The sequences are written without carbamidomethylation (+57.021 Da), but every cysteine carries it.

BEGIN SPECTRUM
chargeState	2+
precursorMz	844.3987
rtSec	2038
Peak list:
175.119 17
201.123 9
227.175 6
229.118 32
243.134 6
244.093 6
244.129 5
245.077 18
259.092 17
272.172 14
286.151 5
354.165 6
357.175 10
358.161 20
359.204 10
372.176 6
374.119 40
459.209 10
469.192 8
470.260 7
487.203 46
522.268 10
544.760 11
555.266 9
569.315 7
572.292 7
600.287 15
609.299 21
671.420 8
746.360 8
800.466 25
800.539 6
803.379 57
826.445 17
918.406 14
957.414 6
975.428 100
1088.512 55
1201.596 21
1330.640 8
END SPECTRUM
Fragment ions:
ion	m/z
y1 +R	175.119
y2 +P	272.172
y3 +S	359.204
y4 +Y	522.268
y5 +S	609.299
y6 +H	746.360
y7 +G	803.379
y8 +D	918.406
y9 +G	975.428
y10 +L	1088.512
y10^2	544.760
y11 +L	1201.596
y12 +E	1330.640
b2 +ID	229.118
b3 +E	358.161
b4 +E	487.203
b5 +L	600.287
y9-H2O	957.414
b4-H2O	469.192
a2	201.123
a4	459.209
a5	572.292
LL internal	227.175
EL internal	243.134
DE internal	245.077
EE internal	259.092
EEL-H2O internal	354.165
EEL internal	372.176
DEE internal	374.119
Leading candidate: IDEELLGDGHSYSPR
Estimated confidence: 99%
Modifications: none; Calculated mass: 1686.7849 Da; Precursor error: -1.2 ppm; Matched intensity: 85%; From protein: Proteasome subunit beta type-4 (PSMB4, P28070); Residues: 117-131; Species: Homo sapiens; Neutral mass: 1686.783 Da; Residues the ladder does not order: I1-D2

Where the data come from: The material is from Homo sapiens. These are HCD spectra.